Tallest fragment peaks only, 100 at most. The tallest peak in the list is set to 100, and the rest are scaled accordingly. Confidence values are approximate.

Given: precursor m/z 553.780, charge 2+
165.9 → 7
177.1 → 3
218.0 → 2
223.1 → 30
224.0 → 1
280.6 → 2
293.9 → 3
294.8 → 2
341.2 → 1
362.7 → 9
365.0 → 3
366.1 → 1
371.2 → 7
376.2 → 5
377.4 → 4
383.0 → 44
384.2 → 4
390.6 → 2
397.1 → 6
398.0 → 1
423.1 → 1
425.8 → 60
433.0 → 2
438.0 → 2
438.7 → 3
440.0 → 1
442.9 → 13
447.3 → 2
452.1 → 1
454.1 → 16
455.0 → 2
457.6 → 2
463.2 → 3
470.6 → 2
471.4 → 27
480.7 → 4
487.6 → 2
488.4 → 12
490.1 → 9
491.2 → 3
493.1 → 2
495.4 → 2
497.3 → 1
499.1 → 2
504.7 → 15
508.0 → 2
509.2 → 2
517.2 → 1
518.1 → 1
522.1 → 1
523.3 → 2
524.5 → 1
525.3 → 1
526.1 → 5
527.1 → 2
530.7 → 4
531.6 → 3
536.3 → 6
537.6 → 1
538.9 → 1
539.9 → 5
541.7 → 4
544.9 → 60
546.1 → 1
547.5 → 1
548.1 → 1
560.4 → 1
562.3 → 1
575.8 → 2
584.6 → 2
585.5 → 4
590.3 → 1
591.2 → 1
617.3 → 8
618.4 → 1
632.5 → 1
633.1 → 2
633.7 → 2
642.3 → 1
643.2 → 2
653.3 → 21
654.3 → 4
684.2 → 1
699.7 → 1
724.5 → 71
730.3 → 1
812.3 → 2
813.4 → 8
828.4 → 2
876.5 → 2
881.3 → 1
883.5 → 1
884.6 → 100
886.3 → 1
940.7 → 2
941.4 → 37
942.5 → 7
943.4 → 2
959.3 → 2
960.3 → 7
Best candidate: [+229.1629]-FLYAC[+57.0215]GF (99%)
Bond coverage: 5 of 6 | Protein: Microsomal triglyceride transfer protein large subunit (Mttp, O08601) | Position in protein: 393-399 | Protein's organism: Mus musculus | Measured neutral mass: 1105.545 Da | Peptide ends: one end was not made by the enzyme | Order not shown by the fragments: F1-L2
Marked peaks:
- 165.9: y1
- 223.1: y2
- 383.0: y3
- 454.1: y4
- 617.3: y5
- 490.1: b2
- 653.3: b3
- 724.5: b4
- 884.6: b5
- 941.4: b6
- 365.0: y3-18
- 544.9: precursor-18(2+)
- 384.2: y3+i
- 455.0: y4+i
- 491.2: b2+i
- 618.4: y5+i
- 654.3: b3+i
- 942.5: b6+i

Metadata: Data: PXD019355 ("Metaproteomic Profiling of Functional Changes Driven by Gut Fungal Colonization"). The sample was taken from Mus musculus. Recorded for this sample: material: jejunal tissue. The proteins were cleaved with trypsin. MS2 spectra: CID, acquired on Orbitrap Fusion Lumos. Fragment m/z values are accurate only to about 0.5.